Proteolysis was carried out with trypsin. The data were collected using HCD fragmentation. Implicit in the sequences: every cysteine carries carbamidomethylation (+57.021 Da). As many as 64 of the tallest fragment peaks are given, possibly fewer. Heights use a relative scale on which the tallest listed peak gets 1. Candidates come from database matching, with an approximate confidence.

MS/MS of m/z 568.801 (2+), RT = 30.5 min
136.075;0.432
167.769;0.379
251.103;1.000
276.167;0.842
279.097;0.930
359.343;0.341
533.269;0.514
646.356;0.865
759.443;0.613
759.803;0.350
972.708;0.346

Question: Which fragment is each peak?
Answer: 276.167 y2 +TR, 533.269 y5 +AAD, 646.356 y6 +L, 759.443 y7 +I, 279.097 b2 +DY, 251.103 a2, 136.075 Y immonium

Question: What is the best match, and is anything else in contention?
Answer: DYVILAADTR - 0.99

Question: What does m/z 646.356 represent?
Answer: The m/z 646.356 peak is y6, meaning the last 6 residues (LAADTR), charge 1+.

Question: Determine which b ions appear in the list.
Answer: b2.

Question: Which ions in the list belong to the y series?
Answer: y2, y5, y6 and y7.

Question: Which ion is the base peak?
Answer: The ion observed at m/z 251.103 is a2. It represents the first 2 residues (DY), charge 1+, minus CO.